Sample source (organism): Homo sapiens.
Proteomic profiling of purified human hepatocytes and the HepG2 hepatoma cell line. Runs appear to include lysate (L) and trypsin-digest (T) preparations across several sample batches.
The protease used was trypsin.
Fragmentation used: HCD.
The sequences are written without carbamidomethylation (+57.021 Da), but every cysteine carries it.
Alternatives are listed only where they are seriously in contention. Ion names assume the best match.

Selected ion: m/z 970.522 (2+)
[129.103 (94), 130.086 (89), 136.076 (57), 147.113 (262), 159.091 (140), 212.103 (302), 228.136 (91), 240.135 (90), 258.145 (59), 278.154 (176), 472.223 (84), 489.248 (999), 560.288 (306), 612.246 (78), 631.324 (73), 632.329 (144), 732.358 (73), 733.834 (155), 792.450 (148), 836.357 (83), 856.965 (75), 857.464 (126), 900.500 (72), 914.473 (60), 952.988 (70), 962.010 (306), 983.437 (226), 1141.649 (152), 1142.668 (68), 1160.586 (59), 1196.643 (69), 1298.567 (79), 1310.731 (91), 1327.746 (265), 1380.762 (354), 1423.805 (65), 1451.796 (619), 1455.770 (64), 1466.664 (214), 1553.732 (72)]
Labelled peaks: 147.113 = y1 | 278.154 = y2 | 489.248 = y4 | 560.288 = y5 | 631.324 = y6 | 900.500 = y8 | 1141.649 = y10 | 1327.746 = y12 | 792.450 = y14++ | 856.965 = y15++ | 228.136 = b2 | 1196.643 = b10 | 1380.762 = b12 | 1451.796 = b13 | 129.103 = y1-H2O | 130.086 = y1-NH3 | 472.223 = y4-NH3 | 1310.731 = y12-NH3 | 1423.805 = a13 | 962.010 = prec-NH3++ | 212.103 = internal PN | 240.135 = internal AAP | 857.464 = y15++ 13C
Leading candidate: LNEQQSVLQRIAAPNMK 0.99
Formula: C82H142N26O26S
Protein's organism: Homo sapiens